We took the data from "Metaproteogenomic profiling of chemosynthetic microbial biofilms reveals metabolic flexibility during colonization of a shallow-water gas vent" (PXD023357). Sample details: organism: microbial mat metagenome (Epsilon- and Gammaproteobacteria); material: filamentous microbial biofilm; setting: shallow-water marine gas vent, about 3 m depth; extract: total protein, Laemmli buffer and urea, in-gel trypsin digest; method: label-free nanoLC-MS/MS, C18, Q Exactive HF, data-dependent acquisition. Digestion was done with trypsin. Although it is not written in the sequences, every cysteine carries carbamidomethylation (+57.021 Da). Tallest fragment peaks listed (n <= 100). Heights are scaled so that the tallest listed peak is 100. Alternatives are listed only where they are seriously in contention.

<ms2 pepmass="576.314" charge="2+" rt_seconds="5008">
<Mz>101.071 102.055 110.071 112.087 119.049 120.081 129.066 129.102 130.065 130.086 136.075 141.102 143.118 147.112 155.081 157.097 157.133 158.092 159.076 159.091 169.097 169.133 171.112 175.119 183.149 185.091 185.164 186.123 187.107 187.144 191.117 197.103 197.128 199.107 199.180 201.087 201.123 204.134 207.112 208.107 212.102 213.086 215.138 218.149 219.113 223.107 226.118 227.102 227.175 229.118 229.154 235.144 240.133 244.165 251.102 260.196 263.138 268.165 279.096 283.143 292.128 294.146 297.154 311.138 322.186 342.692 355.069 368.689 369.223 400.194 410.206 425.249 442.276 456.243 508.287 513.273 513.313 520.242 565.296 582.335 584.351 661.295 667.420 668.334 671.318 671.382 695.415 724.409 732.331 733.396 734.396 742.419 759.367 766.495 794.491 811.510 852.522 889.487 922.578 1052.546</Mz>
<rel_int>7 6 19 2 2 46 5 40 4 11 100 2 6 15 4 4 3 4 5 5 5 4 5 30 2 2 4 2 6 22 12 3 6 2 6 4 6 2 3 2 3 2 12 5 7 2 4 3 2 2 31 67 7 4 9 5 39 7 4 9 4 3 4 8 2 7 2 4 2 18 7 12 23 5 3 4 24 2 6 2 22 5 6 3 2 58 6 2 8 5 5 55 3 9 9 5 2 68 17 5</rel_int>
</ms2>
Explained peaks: R-NH3 immonium = 112.087, F immonium = 120.081, Y immonium = 136.075, int(AP-CO) = 141.102, int(AV-CO) = 143.118, y1-NH3 = 158.092, int(AS) = 159.076, int(AP) = 169.097, int(AV) = 171.112, y1 = 175.119, int(FA-CO) = 191.117, int(FA) = 219.113, a2 = 235.144, int(AAP) = 240.133, b2 = 263.138, int(PAV) = 268.165, int(YF-CO) = 283.143, int(YF) = 311.138, b3 = 410.206, y4-NH3 = 425.249, y4 = 442.276, y5 = 513.313, y6 = 584.351, y7 = 671.382, y8-H2O = 724.409, y8 = 742.419, y9 = 889.487, y10 = 1052.546
Top hit: VYFASAAPAVR
ID confidence: secure, 99%
Mods: none; Theoretical neutral mass: 1150.6135 Da; Matched intensity: 59%; Bond coverage: 8 of 10; Measured neutral mass: 1150.613 Da; Stretches of unproven order: P8-V10